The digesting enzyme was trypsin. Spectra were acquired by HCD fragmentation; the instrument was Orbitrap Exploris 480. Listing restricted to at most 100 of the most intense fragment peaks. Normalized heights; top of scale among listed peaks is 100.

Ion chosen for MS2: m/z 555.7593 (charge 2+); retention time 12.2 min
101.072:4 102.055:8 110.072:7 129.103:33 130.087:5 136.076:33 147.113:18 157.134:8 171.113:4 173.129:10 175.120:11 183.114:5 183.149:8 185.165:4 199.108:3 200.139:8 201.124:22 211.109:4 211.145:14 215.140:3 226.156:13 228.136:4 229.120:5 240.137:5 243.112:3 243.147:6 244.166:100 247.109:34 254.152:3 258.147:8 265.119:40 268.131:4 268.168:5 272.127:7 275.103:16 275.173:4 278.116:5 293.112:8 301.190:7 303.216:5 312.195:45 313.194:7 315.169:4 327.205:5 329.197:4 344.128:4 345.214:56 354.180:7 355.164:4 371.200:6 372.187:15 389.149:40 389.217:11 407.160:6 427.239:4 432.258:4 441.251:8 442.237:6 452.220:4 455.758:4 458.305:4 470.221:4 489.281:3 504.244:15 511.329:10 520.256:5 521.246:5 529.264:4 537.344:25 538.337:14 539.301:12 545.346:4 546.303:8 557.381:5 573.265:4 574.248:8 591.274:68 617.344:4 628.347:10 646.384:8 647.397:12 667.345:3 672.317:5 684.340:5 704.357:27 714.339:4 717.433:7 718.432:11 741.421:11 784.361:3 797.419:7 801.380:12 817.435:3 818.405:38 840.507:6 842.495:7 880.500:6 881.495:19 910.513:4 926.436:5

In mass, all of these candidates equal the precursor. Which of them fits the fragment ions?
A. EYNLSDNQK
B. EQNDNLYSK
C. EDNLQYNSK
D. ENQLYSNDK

A
Matches (b and y ions) = 9 for A, 1 for B, 1 for C and 1 for D.

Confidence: 99%
Matched peaks: imm. Q at 101.072, a1 at 102.055, y1-H2O at 129.103, y1-NH3 at 130.087, imm. Y at 136.076, y1 at 147.113, y2-NH3 at 258.147, a2 at 265.119, b2-H2O at 275.103, y2 at 275.173, b2 at 293.112, NLS internal at 315.169, y3-NH3 at 372.187, b3-H2O at 389.149, y3 at 389.217, b3 at 407.160, y4 at 504.244, y5-H2O at 573.265, y5-NH3 at 574.248, y5 at 591.274, y6 at 704.357, y7-NH3 at 801.380, y7 at 818.405
Probably co-isolated: EVYATIEKR (2+, m/z 554.81): y1 at 175.120, b2 at 229.120, y2 at 303.216, y3 at 432.258, y4 at 545.346, y6 at 717.433, y7 at 880.500